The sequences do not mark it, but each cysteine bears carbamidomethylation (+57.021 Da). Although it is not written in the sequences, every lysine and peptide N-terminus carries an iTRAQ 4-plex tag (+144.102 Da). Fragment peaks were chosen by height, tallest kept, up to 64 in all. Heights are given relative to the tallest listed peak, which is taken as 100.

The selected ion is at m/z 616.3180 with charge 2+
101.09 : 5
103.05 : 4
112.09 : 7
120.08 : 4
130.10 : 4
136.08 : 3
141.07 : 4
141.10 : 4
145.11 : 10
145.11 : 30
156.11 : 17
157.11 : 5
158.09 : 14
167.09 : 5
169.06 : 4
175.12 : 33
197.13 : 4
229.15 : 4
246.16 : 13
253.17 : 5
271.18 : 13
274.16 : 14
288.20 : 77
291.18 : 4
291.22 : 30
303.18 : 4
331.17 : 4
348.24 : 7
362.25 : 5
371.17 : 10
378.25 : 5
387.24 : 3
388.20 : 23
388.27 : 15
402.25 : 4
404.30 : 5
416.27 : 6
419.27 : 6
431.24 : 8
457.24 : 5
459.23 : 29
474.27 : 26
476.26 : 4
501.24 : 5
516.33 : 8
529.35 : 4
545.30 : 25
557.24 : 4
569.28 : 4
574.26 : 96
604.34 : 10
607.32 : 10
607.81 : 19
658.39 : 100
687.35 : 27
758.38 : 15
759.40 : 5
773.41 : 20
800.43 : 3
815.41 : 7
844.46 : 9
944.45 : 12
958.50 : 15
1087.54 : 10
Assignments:
| m/z | ion |
|---|---|
| 175.12 | y1+ +R |
| 288.20 | y2+ +L |
| 474.27 | y4+ +GE |
| 545.30 | y5+ +A |
| 658.39 | y6+ +L |
| 773.41 | y7+ +D |
| 844.46 | y8+ +A |
| 958.50 | y9+ +N |
| 274.16 | b1+ +E |
| 388.20 | b2+ +N |
| 459.23 | b3+ +A |
| 574.26 | b4+ +D |
| 687.35 | b5+ +L |
| 758.38 | b6+ +A |
| 815.41 | b7+ +G |
| 944.45 | b8+ +E |
| 157.11 | y1-H2O+ |
| 158.09 | y1-NH3+ |
| 271.18 | y2-NH3+ |
| 457.24 | y4-NH3+ |
| 371.17 | b2-NH3+ |
| 557.24 | b4-NH3+ |
| 246.16 | a1+ |
| 431.24 | a3+ |
| 607.32 | precursor-H2O++ |
| 607.81 | precursor-NH3++ |
| 112.09 | imm(R-NH3) |
Peptide candidates:
1) ENADLAGELR	confident
Elemental formula: C48[13C]3H86N15[15N]O19
Theoretical neutral mass: 1230.6326 Da
Matched intensity: 71%
Source protein: Myosin-11 (MYH11, P35749)
Residues: 1232-1241
Organism: Homo sapiens

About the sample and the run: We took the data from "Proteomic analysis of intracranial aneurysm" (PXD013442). Biological source: Homo sapiens. Experimental condition: material: brain vessel tissue; groups in itraq mix: control and three intracranial aneurysm subgroups (pooled). The digest was prepared with trypsin. Measured on LTQ Orbitrap (HCD).